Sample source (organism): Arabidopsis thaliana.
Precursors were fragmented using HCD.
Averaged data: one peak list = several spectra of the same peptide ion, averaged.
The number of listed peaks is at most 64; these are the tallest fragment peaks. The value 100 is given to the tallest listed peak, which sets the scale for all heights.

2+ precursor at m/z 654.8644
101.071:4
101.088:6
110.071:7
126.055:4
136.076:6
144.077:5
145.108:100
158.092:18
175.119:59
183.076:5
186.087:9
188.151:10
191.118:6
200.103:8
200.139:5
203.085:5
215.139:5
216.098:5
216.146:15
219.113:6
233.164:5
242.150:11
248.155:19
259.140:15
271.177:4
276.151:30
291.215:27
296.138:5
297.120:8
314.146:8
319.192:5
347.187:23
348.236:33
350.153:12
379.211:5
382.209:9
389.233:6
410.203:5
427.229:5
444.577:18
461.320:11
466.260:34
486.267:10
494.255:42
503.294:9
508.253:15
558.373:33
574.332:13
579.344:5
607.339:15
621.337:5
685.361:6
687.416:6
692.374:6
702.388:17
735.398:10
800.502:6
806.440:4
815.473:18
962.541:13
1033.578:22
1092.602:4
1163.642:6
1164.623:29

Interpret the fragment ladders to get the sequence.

For the precursor at m/z 654.8644 in charge state 2+, the neutral mass is 1307.714 Da.

Reading the y ions from the C-terminus, with water plus a proton (19.018) as the start:
y1 175.119: +156.101 = R
y ion 503.294: +328.175 = an unread stretch
y ion 574.332: +71.038 = A
y ion 702.388: +128.056 = Q
y ion 815.473: +113.085 = L/I
y ion 962.541: +147.068 = F
The gap from the last y ion to the whole peptide (MH+) is 346.18, which corresponds to a mass that would fit A + M, or C + V, or D + S, or T + T, after taking off the terminal +144.10

Reading the b ions from the N-terminus, with a proton (1.007) as the start:
b1 276.151: +275.144 = M with the terminal +144.10
b2 347.187: +71.036 = A
b3 494.255: +147.068 = F
b4 607.339: +113.084 = L/I
b5 735.398: +128.059 = Q
b6 806.440: +71.042 = A

What the steps support is [iTRAQ4plex]-MAFLQA[328.175]R; they leave the rest open. Leu and Ile weigh the same, so both are written L.

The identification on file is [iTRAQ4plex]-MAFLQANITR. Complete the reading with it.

The gap of 328.175 is NIT, calculated 328.175.
Calculated mass 1307.714 Da; observed 1307.714 Da.

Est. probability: 99%
Peak assignments: 101.071: imm Q, 145.108: whole tag, 158.092: y(1)-NH3+, 175.119: y(1)+, 186.087: int. AN, 191.118: int. AF-CO, 200.103: int. QA, 215.139: int. IT, 219.113: int. AF, 242.150: int. LQ, 248.155: a(1)+, 259.140: y(2)-NH3+, 276.151: b(1)+, 314.146: int. QAN, 319.192: a(2)+, 347.187: b(2)+, 427.229: int. LQAN, 466.260: a(3)+, 486.267: y(4)-NH3+, 494.255: b(3)+, 503.294: y(4)+, 574.332: y(5)+, 579.344: a(4)+, 607.339: b(4)+, 685.361: y(6)-NH3+, 702.388: y(6)+, 735.398: b(5)+, 806.440: b(6)+, 815.473: y(7)+, 962.541: y(8)+